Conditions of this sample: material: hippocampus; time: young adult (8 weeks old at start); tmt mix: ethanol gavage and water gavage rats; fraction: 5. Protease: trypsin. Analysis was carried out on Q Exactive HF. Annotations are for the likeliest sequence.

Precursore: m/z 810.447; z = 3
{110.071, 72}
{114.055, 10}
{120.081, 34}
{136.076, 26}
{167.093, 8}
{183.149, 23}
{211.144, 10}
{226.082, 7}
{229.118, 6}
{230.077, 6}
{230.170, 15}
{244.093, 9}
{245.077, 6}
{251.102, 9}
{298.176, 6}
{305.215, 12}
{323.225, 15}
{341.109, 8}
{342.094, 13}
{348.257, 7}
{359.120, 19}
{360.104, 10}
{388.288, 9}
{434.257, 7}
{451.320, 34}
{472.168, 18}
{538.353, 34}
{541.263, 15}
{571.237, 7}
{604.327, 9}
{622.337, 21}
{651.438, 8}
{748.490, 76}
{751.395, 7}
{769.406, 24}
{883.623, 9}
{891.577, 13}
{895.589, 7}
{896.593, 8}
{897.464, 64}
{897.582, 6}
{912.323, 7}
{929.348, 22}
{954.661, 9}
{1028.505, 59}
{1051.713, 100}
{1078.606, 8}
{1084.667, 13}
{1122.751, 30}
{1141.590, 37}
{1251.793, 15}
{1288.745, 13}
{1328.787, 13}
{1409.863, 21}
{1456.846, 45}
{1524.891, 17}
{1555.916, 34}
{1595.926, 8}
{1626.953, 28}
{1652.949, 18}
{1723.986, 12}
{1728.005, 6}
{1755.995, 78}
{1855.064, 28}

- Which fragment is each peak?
  451.320 → y1
538.353 → y2
651.438 → y3
748.490 → y4
1078.606 → y7
1288.745 → y9
434.257 → b1
622.337 → b3
769.406 → b4
897.464 → b5
1028.505 → b6
1141.590 → b7
604.327 → b3-H2O
751.395 → b4-H2O
298.176 → int. PIS
541.263 → int. PISNE
120.081 → immonium F
305.215 → tag ion

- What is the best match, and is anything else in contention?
  [TMTpro]-ETSFQMLPISNEPISK[TMTpro] - almost certain

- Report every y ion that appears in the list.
  y1, y2, y3, y4, y7 and y9.